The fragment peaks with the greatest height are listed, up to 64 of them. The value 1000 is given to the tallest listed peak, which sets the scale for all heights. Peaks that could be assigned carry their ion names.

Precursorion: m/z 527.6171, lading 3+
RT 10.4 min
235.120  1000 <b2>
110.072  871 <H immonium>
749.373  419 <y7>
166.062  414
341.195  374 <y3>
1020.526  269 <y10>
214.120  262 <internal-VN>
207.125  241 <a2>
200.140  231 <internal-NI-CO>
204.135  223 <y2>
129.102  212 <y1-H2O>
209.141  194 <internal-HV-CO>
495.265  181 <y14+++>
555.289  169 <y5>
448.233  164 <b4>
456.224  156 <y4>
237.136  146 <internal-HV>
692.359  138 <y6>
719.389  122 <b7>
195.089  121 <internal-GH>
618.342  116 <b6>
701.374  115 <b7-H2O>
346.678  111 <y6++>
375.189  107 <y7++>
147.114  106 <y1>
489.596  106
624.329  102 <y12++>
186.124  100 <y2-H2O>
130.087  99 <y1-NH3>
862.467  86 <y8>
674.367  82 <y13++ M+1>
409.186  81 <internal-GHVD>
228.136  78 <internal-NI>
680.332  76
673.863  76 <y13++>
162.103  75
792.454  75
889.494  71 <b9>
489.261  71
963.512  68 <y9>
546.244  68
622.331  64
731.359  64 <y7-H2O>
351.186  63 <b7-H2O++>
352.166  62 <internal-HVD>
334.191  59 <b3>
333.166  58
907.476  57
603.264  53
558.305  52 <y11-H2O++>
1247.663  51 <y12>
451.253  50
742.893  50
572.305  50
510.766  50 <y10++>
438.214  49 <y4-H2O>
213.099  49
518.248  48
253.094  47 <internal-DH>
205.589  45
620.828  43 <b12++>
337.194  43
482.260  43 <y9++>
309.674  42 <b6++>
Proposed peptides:
1. PHVNIGTIGHVDHGK (confident, 99%)
Modified residues: none; Chemical formula: C69H109N23O20; Calculated mass: 1579.8219 Da; Mass error: +4.8 ppm; Matched intensity: 84%; Backbone bonds with an ion: 14 of 14; Source protein: Elongation factor Tu, mitochondrial (TUF1, P02992); Measured neutral mass: 1579.829 Da

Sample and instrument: The sample material stems from Saccharomyces cerevisiae. Experimental condition: material: mitochondria; genotype: wild type; method: Orbitrap Exploris 480, DDA positive mode. Digested with trypsin. The peptide ions were fragmented by HCD.